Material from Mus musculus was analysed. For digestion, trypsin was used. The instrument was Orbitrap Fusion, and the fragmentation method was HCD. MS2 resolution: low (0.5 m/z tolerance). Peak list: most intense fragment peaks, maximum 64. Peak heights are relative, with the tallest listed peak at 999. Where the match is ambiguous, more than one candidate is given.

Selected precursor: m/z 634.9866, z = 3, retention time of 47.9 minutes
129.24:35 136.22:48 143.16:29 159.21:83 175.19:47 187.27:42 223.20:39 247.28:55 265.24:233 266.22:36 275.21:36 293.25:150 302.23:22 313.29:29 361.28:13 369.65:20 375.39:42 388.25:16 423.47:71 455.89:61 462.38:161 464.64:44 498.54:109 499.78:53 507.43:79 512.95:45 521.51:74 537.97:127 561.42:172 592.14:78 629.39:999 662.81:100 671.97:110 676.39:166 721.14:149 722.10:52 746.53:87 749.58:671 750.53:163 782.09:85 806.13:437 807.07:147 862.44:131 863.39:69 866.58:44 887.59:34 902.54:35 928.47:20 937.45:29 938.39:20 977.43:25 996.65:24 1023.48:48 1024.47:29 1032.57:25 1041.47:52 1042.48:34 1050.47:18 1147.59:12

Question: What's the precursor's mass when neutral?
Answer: 1901.938 Da. Working: subtract the proton mass 1.00728 from the m/z, then multiply by 3.

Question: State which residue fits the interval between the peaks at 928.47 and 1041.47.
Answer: For a gap of 113.00, the match is leucine or isoleucine (L/I), with residue mass 113.08.

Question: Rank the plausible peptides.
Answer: EYIGHRDGIWDVSVTR 99%

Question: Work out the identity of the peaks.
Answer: imm(Y) at 136.22 | imm(W) at 159.21 | y1 at 175.19 | a2 at 265.24 | b2-H2O at 275.21 | b2 at 293.25 | y3 at 375.39 | b8-H2O++ at 455.89 | y4 at 462.38 | b9++ at 521.51 | y5 at 561.42 | precursor-H2O+++ at 629.39 | b11-H2O++ at 662.81 | b11++ at 671.97 | y6 at 676.39 | y12++ at 721.14 | y13++ at 749.58 | y14++ at 806.13 | y7 at 862.44 | y7 M+1 at 863.39 | y15++ at 887.59 | b8 at 928.47 | y9 at 1032.57 | b9 at 1041.47 | b9 M+1 at 1042.48 | y10 at 1147.59

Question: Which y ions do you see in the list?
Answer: y1, y3, y4, y5, y6, y7, y9, y10, y12, y13, y14 and y15.

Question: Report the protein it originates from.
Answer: WD repeat-containing protein 37 (Wdr37, Q8CBE3), residues 151 to 166.

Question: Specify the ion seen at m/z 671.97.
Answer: The peak at m/z 671.97 is assigned to b11++, which represents the first 11 residues (EYIGHRDGIWD), charge 2+.